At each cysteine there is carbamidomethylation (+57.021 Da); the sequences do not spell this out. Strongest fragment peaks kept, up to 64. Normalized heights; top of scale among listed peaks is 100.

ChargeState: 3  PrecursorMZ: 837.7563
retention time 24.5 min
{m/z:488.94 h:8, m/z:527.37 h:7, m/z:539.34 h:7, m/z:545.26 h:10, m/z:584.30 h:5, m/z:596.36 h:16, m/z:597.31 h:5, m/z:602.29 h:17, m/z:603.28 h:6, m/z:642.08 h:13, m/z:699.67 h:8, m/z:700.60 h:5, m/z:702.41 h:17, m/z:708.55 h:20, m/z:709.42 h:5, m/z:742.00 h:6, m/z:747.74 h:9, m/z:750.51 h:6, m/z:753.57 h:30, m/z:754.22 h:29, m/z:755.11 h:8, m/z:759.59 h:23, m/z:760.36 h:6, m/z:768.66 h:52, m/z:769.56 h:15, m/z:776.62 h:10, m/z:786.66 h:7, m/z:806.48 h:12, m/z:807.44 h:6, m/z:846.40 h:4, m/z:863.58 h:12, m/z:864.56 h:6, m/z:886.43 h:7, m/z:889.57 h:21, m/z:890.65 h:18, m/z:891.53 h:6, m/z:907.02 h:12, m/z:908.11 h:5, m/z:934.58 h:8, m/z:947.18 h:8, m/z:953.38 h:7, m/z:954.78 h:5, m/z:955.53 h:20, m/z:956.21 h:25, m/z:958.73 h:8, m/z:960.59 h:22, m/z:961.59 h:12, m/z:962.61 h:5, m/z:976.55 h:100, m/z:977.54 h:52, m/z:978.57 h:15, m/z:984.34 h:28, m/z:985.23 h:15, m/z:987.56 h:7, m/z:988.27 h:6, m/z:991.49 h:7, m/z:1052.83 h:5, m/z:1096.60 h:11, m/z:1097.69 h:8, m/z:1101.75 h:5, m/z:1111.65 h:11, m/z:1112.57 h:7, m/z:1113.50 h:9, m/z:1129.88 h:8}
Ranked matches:
- GPVGPHGPPGKDGTSGHP(ox)GPIGPP(ox)GPR [about even]
- GPVGPHGPPGKDGTSGHP(ox)GPIGPPGP(ox)R [less likely]
The peaks do not settle the modification site.
Precursor neutral mass: 2510.247 Da
Peaks accounted for for the first candidate:
{m/z:488.94 h:8 annotation:y10++, m/z:527.37 h:7 annotation:b6-H2O+, m/z:539.34 h:7 annotation:y5+, m/z:545.26 h:10 annotation:b6+, m/z:584.30 h:5 annotation:b7-H2O+, m/z:596.36 h:16 annotation:y6+, m/z:597.31 h:5 annotation:y6+ isotope, m/z:602.29 h:17 annotation:b7+, m/z:603.28 h:6 annotation:b7+ isotope, m/z:642.08 h:13 annotation:unassigned, m/z:699.67 h:8 annotation:unassigned, m/z:700.60 h:5 annotation:unassigned, m/z:702.41 h:17 annotation:unassigned, m/z:708.55 h:20 annotation:y15++, m/z:709.42 h:5 annotation:unassigned, m/z:742.00 h:6 annotation:unassigned, m/z:747.74 h:9 annotation:unassigned, m/z:750.51 h:6 annotation:unassigned, m/z:753.57 h:30 annotation:y24+++, m/z:754.22 h:29 annotation:unassigned, m/z:755.11 h:8 annotation:unassigned, m/z:759.59 h:23 annotation:b17-H2O++, m/z:760.36 h:6 annotation:unassigned, m/z:768.66 h:52 annotation:b17++, m/z:769.56 h:15 annotation:unassigned, m/z:776.62 h:10 annotation:unassigned, m/z:786.66 h:7 annotation:unassigned, m/z:806.48 h:12 annotation:y8+, m/z:807.44 h:6 annotation:y8+ isotope, m/z:846.40 h:4 annotation:unassigned, m/z:863.58 h:12 annotation:y9+, m/z:864.56 h:6 annotation:y9+ isotope, m/z:886.43 h:7 annotation:unassigned, m/z:889.57 h:21 annotation:unassigned, m/z:890.65 h:18 annotation:unassigned, m/z:891.53 h:6 annotation:unassigned, m/z:907.02 h:12 annotation:y19++, m/z:908.11 h:5 annotation:unassigned, m/z:934.58 h:8 annotation:unassigned, m/z:947.18 h:8 annotation:unassigned, m/z:953.38 h:7 annotation:unassigned, m/z:954.78 h:5 annotation:unassigned, m/z:955.53 h:20 annotation:y20++, m/z:956.21 h:25 annotation:unassigned, m/z:958.73 h:8 annotation:b21++, m/z:960.59 h:22 annotation:unassigned, m/z:961.59 h:12 annotation:unassigned, m/z:962.61 h:5 annotation:unassigned, m/z:976.55 h:100 annotation:y10+, m/z:977.54 h:52 annotation:y10+ isotope, m/z:978.57 h:15 annotation:unassigned, m/z:984.34 h:28 annotation:y21++, m/z:985.23 h:15 annotation:unassigned, m/z:987.56 h:7 annotation:unassigned, m/z:988.27 h:6 annotation:unassigned, m/z:991.49 h:7 annotation:unassigned, m/z:1052.83 h:5 annotation:unassigned, m/z:1096.60 h:11 annotation:b12+, m/z:1097.69 h:8 annotation:b12+ isotope, m/z:1101.75 h:5 annotation:unassigned, m/z:1111.65 h:11 annotation:b25-H2O++, m/z:1112.57 h:7 annotation:unassigned, m/z:1113.50 h:9 annotation:y11+, m/z:1129.88 h:8 annotation:y24++}

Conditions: The sample under study is from Mus musculus. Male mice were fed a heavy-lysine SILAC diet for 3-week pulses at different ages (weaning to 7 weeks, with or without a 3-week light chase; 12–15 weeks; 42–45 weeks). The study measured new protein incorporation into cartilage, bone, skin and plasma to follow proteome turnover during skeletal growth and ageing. Experimental condition: treatment: pulsed SILAC heavy lysine diet. The sample was digested using trypsin. The data were collected using CID fragmentation. The fragment scans are low resolution (about ±0.5 m/z).